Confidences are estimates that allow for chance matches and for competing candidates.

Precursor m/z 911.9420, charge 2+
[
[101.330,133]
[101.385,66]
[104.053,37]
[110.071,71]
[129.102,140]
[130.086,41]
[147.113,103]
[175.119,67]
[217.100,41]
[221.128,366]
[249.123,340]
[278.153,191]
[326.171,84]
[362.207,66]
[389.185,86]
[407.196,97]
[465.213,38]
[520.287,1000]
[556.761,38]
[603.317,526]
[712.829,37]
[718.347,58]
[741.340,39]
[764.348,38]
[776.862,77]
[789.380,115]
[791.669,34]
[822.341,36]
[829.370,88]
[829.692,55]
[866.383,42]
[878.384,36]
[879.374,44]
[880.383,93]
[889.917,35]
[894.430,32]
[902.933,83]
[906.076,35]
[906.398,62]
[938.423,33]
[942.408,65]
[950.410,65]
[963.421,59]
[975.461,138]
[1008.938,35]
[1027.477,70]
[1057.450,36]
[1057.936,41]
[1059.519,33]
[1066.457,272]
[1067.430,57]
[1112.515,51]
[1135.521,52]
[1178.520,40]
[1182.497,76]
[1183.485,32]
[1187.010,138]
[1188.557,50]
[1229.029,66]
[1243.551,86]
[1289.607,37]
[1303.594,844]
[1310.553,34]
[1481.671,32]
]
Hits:
1) MSNALGRLSEEDPTFR	good
Calculated monoisotopic mass: 1821.8679 Da; Precursor error: +0.8 ppm; Explained intensity: 32%; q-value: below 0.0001
Peak labels: 175.119: y1 | 520.287: y4 | 764.348: y6 | 1059.519: b10 | 1188.557: b11 | 1303.594: b12 | 963.421: y8-NH3 | 1289.607: y11-NH3 | 902.933: prec-H2O(2+) | 104.053: imm M
Likely co-fragmented peptide: TFICSEKEEDAGPTNHWADPVEMK, 3+, precursor 912.07. Ions: 147.113: y1 | 249.123: b2 | 278.153: y2 | 362.207: b3 | 407.196: y3 | 465.213: b4 | 603.317: y5 | 789.380: y7 | 938.423: b8 | 975.461: y8 | 1112.515: y9 | 1182.497: b10 | 1310.553: b12 | 1481.671: y13

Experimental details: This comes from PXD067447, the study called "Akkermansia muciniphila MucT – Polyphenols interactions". The origin of the sample is Akkermansia muciniphila ATCC BAA-835. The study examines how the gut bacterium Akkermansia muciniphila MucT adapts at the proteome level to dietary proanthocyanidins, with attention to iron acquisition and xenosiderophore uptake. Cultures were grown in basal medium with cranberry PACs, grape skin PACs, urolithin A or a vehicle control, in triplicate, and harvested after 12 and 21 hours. The sample: strain: MucT (ATCC BAA-835); material: cells; medium: basal medium; treatment: vehicle control; time: 21 h. The peptides result from digestion with trypsin. Mass spectrometer: Orbitrap Exploris 480. Fragmentation method: HCD.